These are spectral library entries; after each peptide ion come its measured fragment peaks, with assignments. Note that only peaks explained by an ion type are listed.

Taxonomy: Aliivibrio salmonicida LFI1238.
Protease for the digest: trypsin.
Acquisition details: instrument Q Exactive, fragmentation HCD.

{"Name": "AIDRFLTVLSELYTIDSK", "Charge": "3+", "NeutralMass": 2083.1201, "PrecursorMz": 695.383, "peaks": [[147.113, 27, "y1"], [157.133, 24, "a2"], [173.128, 25, "int(TV-CO)"], [183.113, 13, "int(TV-H2O)"], [185.128, 11, "b2"], [185.165, 15, "int(VL-CO)"], [187.144, 12, "int(LT-CO)"], [189.087, 14, "int(SE-CO)"], [197.128, 10, "int(LT-H2O)"], [199.071, 11, "int(SE-H2O)"], [201.123, 31, "int(TV)"], [213.160, 8, "int(VL)"], [215.139, 14, "int(LT)"], [216.134, 11, "y2-H2O"], [217.082, 34, "int(SE)"], [229.118, 12, "int(ID)"], [233.165, 10, "int(FL-CO)"], [234.145, 73, "y2"], [237.123, 9, "int(YT-CO)"], [243.134, 8, "int(EL)"], [247.108, 7, "int(YT-H2O)"], [249.160, 10, "int(LY-CO)"], [261.159, 8, "int(FL)"], [265.118, 16, "int(YT)"], [277.154, 10, "int(LY)"], [312.155, 18, "int(LSE-H2O)"], [330.166, 34, "int(LSE)"], [331.160, 9, "y3-H2O"], [349.171, 57, "y3"], [360.191, 14, "int(LYT-H2O)"], [378.202, 9, "int(LYT)"], [400.226, 9, "b7-H2O++"], [449.760, 10, "b8-H2O++"], [456.256, 11, "b4"], [458.767, 6, "b8++"], [462.256, 33, "y4"], [493.229, 14, "int(SELY)"], [545.293, 7, "y5-H2O"], [563.303, 57, "y5"], [603.330, 16, "b5"], [688.416, 7, "a6"], [708.356, 11, "y6-H2O"], [716.413, 35, "b6"], [726.366, 88, "y6"], [789.462, 9, "a7"], [799.445, 56, "b7-H2O"], [817.456, 63, "b7"], [839.450, 44, "y7"], [888.530, 37, "a8"], [898.515, 9, "b8-H2O"], [916.525, 100, "b8"], [968.492, 18, "y8"], [1001.615, 11, "a9"], [1029.609, 25, "b9"], [1037.515, 9, "y9-H2O"], [1055.525, 50, "y9"], [1098.630, 16, "b10-H2O"], [1116.643, 7, "b10"], [1168.609, 14, "y10"], [1217.686, 9, "a11"], [1245.684, 33, "b11"]]}
Posterior probability: 99%

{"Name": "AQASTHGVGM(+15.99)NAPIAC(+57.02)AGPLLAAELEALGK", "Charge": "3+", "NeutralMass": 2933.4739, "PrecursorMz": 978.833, "peaks": [[204.134, 29, "y2"], [211.144, 57, "int(PI)"], [226.118, 17, "int(AGP)"], [232.075, 19, "int(AC(+57.02))"], [243.134, 15, "int(EL)"], [262.085, 16, "int(M(+15.99)N)"], [268.165, 16, "int(GPL)"], [271.140, 10, "b3"], [282.181, 41, "int(API)"], [289.096, 14, "int(C(+57.02)AG)"], [314.171, 14, "int(AEL)"], [317.218, 18, "y3"], [324.228, 13, "int(PLL)"], [339.202, 11, "int(AGPL)"], [385.207, 10, "int(LAAE)"], [388.255, 27, "y4"], [390.144, 10, "int(GM(+15.99)NA)"], [442.211, 12, "int(PIAC(+57.02))"], [459.223, 22, "b5"], [517.299, 16, "y5"], [535.738, 20, "b11++"], [570.268, 13, "int(PIAC(+57.02)AG)"], [571.256, 43, "b12++"], [595.343, 9, "int(PLLAAE)"], [596.279, 12, "b6"], [612.864, 13, "y12++"], [619.783, 13, "b13++"], [630.382, 22, "y6"], [676.324, 11, "b14++"], [711.845, 10, "b15++"], [752.367, 28, "b8"], [759.424, 21, "y7"], [830.461, 43, "y8"], [901.499, 71, "y9"], [956.424, 10, "b10"], [1014.582, 42, "y10"], [1070.467, 23, "b11"], [1077.510, 31, "b12-CH4SO"], [1078.519, 40, "b12-CH4SO M+1"], [1113.504, 14, "a12"], [1141.504, 100, "b12"], [1224.717, 54, "y12"], [1281.742, 64, "y13"], [1351.644, 17, "b14"], [1352.779, 27, "y14"], [1422.674, 16, "b15"], [1512.810, 24, "y15"], [1583.856, 18, "y16"], [1584.855, 20, "y16 M+1"], [1710.775, 14, "b18"]]}
Posterior probability: 99%

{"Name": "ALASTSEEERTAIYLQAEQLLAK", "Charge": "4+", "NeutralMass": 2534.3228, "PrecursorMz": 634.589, "peaks": [[185.128, 83, "b2"], [199.180, 10, "int(LL-CO)"], [200.103, 7, "int(QA)"], [200.140, 10, "y2-H2O"], [201.087, 18, "int(AE)"], [201.123, 20, "y2-NH3"], [217.082, 9, "int(SE)"], [218.150, 38, "y2"], [227.176, 8, "int(LL)"], [240.098, 11, "int(EQ-H2O)"], [242.150, 24, "int(LQ)"], [249.160, 25, "int(IY-CO)"], [256.165, 19, "b3"], [258.108, 25, "int(EQ)"], [277.154, 15, "int(IY)"], [325.187, 8, "b4-H2O"], [329.145, 35, "int(QAE)"], [331.234, 30, "y3"], [343.197, 8, "b4"], [353.182, 12, "int(EQL-H2O)"], [371.193, 13, "int(EQL)"], [405.211, 8, "int(YLQ)"], [441.756, 16, "y8-H2O++"], [442.229, 18, "int(LQAE)"], [444.318, 20, "y4"], [555.352, 7, "y5-NH3"], [572.376, 24, "y5"], [579.276, 15, "b11-H2O++"], [588.280, 19, "b11++"], [614.795, 18, "b12-H2O++"], [623.799, 14, "b12++"], [701.419, 40, "y6"], [772.456, 100, "y7"], [882.506, 10, "y8-H2O"], [883.490, 37, "y8-NH3"], [900.517, 37, "y8"], [1013.604, 13, "y9"], [1147.559, 7, "a11"], [1175.554, 35, "b11"], [1246.593, 32, "b12"], [1359.673, 25, "b13"]]}
Posterior probability: 99%